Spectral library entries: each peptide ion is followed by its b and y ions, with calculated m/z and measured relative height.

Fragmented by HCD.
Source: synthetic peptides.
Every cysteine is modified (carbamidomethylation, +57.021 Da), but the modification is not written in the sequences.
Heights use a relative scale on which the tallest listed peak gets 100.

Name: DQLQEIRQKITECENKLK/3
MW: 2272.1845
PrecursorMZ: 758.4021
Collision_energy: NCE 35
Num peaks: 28
147.113 23 y1
244.093 100 b2
260.197 14 y2
357.177 14 b3
388.292 6 y3
485.235 3 b4
502.335 6 y4
511.253 2 y8++
567.795 1 y9++
570.312 1 b9++
614.278 3 b5
626.854 8 b10++
631.377 2 y5
677.378 4 b11++
773.922 5 y12++
791.408 7 y6
830.464 7 y13++
883.463 3 b7
894.985 8 y14++
920.451 5 y7
959.015 11 y15++
1011.522 2 b8
1015.557 13 y16++
1021.498 13 y8
1064.047 2 b17++
1134.582 4 y9
1139.617 3 b9
1252.701 1 b10

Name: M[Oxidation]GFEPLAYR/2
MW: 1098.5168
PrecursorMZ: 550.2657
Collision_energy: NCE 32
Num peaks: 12
175.119 7 y1
205.064 24 b2
310.182 13 y5++
338.182 6 y2
352.133 31 b3
409.219 9 y3
481.175 5 b4
522.303 5 y4
619.356 100 y5
748.399 34 y6
895.467 13 y7
952.489 13 y8

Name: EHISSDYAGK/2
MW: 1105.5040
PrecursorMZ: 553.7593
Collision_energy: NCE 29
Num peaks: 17
147.113 7 y1
204.134 23 y2
267.109 81 b2
275.171 12 y3
380.193 34 b3
438.235 19 y4
467.225 3 b4
489.238 34 y9++
553.262 6 y5
554.257 51 b5
640.294 16 y6
669.284 7 b6
727.326 100 y7
832.347 4 b7
840.410 91 y8
903.384 4 b8
960.406 3 b9

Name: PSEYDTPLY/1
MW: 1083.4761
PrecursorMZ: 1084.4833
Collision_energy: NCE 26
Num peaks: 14
185.092 3 b2
295.165 3 y2
314.135 18 b3
392.218 53 y3
477.198 24 b4
493.266 30 y4
592.225 49 b5
608.293 2 y5
693.273 100 b6
771.356 5 y6
790.325 12 b7
900.399 3 y7
903.409 30 b8
987.431 1 y8

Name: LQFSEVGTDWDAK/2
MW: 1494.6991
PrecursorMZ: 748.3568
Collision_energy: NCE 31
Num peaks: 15
147.113 7 y1
218.150 19 y2
242.150 100 b2
333.177 14 y3
389.218 11 b3
476.250 1 b4
519.256 32 y4
605.293 2 b5
634.283 13 y5
735.331 12 y6
792.352 66 y7
891.421 38 y8
1020.463 17 y9
1107.495 43 y10
1254.564 72 y11

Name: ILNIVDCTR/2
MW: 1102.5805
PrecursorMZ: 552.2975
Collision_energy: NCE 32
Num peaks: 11
175.119 4 y1
227.175 34 b2
276.167 2 y2
341.218 41 b3
436.197 23 y3
454.302 3 b4
551.224 36 y4
650.293 85 y5
763.377 32 y6
877.420 100 y7
990.504 14 y8

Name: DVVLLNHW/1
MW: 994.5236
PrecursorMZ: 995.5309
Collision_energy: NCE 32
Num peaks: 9
215.103 27 b2
314.171 100 b3
342.156 98 y2
427.255 68 b4
456.199 51 y3
540.339 31 b5
569.283 23 y4
682.367 24 y5
791.441 31 b7